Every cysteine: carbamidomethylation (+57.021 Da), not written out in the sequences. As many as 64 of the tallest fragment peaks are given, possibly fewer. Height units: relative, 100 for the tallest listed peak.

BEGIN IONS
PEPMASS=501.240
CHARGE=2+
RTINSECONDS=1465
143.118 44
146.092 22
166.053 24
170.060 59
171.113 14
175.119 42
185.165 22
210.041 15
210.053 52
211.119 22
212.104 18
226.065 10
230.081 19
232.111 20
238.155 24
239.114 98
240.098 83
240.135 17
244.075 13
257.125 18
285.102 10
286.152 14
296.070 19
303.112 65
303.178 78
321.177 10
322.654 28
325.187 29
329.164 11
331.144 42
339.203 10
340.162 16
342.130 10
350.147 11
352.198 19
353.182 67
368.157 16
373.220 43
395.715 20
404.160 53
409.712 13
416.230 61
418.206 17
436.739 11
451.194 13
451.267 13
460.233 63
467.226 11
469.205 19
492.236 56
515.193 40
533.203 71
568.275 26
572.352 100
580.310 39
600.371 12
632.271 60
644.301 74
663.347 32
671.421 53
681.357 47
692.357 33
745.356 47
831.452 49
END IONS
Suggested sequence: QQLVETHM(+15.99)
Assignment confidence: confident
Theoretical neutral mass: 1000.4648 Da | Intensity explained: 43% | Bond coverage: 6 of 7 | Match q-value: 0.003 | From protein: Amyloid-beta precursor protein (App, P12023) | Location: 451-458 | Observed mass: 1000.465 Da
Identified fragments: b2-H2O+ (239.114), b2-NH3+ (240.098), y4+ (533.203), b3-NH3+ (353.182), y2+ (303.112), y5+ (632.271), precursor-H2O++ (492.236), y3+ (404.160), y6+ (745.356), b6-H2O+ (681.357), y4-H2O+ (515.193), b5-H2O+ (580.310), y5-CH4SO+ (568.275), y1+ (166.053), y4-CH4SO+ (469.205), b3-H2O+ (352.198), b2+ (257.125), internal ETH (368.157), y3-CH4SO+ (340.162), b4-H2O+ (451.267), b7-H2O++ (409.712), internal ETH-H2O (350.147), internal VETH (467.226), y2-H2O+ (285.102)

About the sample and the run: Sample origin: Mus musculus. The protease here was trypsin. Peptides were fragmented with HCD and the spectra were recorded on Q Exactive HF.